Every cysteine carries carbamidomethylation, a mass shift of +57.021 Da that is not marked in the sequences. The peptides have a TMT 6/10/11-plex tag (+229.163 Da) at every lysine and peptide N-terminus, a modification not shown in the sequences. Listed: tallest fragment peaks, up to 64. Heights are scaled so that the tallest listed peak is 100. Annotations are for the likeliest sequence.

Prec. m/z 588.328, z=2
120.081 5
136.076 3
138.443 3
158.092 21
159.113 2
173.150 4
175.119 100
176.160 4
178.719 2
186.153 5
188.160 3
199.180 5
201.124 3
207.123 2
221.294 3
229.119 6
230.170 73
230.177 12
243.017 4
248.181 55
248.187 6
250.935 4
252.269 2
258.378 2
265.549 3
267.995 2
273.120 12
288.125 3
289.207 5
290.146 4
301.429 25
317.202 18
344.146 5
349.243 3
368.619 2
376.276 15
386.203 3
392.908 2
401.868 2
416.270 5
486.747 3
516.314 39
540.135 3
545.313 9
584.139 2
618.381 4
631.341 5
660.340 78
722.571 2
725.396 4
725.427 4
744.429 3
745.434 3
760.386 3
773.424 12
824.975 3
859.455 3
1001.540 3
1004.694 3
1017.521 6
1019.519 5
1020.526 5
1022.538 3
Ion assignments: 175.119 = y1 +R, 290.146 = y2 +D, 516.314 = y4 +LL, 631.341 = y5 +D, 760.386 = y6 +E, 859.455 = y7 +V, 317.202 = b1 +S, 416.270 = b2 +V, 545.313 = b3 +E, 660.340 = b4 +D, 773.424 = b5 +L, 1001.540 = b7 +LD, 158.092 = y1-17, 273.120 = y2-17, 386.203 = y3-17, 289.207 = a1, 745.434 = a5, 201.124 = internal-VE-28, 229.119 = internal-VE, 344.146 = internal-VED, 230.170 = intact tag
Sequence: SVEDLLDR, almost certain, 99%
Mods: only the fixed ones; Calculated monoisotopic mass: 1174.6397 Da; Backbone bonds with an ion: 7 of 7; Protein's organism: Mus musculus; Measured neutral mass: 1174.641 Da

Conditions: Species sampled: Mus musculus. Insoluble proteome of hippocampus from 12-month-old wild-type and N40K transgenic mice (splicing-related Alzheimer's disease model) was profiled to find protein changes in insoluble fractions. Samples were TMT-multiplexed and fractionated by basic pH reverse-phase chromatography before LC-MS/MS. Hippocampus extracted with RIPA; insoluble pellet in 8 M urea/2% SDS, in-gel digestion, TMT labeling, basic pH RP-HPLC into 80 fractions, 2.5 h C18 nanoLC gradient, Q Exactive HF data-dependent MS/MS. Sample details: run type: fraction series; material: hippocampus; time: 12 months of age; extract: RIPA-insoluble fraction (8 M urea, 2% SDS); tmt mix: wild type and N40K transgenic; fraction: 34. Proteins were proteolysed with trypsin. The instrument was Q Exactive HF, and the fragmentation method was HCD.